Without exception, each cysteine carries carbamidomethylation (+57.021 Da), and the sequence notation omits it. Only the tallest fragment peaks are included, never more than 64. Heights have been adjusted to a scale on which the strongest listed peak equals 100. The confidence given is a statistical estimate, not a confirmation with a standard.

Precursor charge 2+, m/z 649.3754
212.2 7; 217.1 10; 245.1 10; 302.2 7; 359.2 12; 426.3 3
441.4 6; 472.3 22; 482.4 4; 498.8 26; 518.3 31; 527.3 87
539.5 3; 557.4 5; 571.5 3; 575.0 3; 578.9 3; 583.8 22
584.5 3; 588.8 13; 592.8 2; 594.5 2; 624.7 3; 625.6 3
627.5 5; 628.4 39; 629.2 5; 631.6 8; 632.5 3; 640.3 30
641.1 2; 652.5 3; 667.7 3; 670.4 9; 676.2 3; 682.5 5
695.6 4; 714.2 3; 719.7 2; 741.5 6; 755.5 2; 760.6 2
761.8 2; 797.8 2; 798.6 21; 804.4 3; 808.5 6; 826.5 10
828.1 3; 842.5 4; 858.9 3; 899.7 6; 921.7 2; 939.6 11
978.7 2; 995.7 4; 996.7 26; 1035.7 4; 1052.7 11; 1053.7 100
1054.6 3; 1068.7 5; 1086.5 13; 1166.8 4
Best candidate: MLGPTGIGVLFGK[Label:13C(6)15N(2)] (99%)
Modifications: a heavy SILAC label on K13 | Precursor mass error: +0.6 ppm | Share of listed intensity explained: 80% | Taxon: Staphylococcus aureus | Order not fixed by the main ion series: G12-K13
Marked peaks:
212.2 7 y2; 217.1 10 a2; 245.1 10 b2; 302.2 7 b3; 359.2 12 y3; 426.3 3 n/a
441.4 6 n/a; 472.3 22 y4; 482.4 4 b5-H2O; 498.8 26 y10++; 518.3 31 y11-H2O++; 527.3 87 y11++
539.5 3 n/a; 557.4 5 b6; 571.5 3 y5; 575.0 3 n/a; 578.9 3 n/a; 583.8 22 y12++
584.5 3 n/a; 588.8 13 n/a; 592.8 2 n/a; 594.5 2 n/a; 624.7 3 n/a; 625.6 3 n/a
627.5 5 n/a; 628.4 39 y6; 629.2 5 n/a; 631.6 8 n/a; 632.5 3 n/a; 640.3 30 precursor-H2O++
641.1 2 n/a; 652.5 3 b7-H2O; 667.7 3 n/a; 670.4 9 b7; 676.2 3 n/a; 682.5 5 n/a
695.6 4 n/a; 714.2 3 n/a; 719.7 2 n/a; 741.5 6 y7; 755.5 2 n/a; 760.6 2 n/a
761.8 2 n/a; 797.8 2 n/a; 798.6 21 y8; 804.4 3 n/a; 808.5 6 b9-H2O; 826.5 10 b9
828.1 3 n/a; 842.5 4 n/a; 858.9 3 n/a; 899.7 6 y9; 921.7 2 n/a; 939.6 11 b10
978.7 2 y10-H2O; 995.7 4 n/a; 996.7 26 y10; 1035.7 4 y11-H2O; 1052.7 11 n/a; 1053.7 100 y11
1054.6 3 y11 isotope; 1068.7 5 n/a; 1086.5 13 b11; 1166.8 4 y12

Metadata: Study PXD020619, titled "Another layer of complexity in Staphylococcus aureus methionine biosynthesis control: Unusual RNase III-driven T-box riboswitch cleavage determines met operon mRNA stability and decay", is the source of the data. organism=Staphylococcus aureus subsp. aureus str. Newman. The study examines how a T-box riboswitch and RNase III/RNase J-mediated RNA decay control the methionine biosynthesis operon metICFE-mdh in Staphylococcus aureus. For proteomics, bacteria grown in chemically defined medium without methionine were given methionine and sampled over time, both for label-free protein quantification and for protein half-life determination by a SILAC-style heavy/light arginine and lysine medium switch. The protein sample was treated with trypsin for digestion. Dissociation method: CID. Fragment tolerance: 0.5 m/z.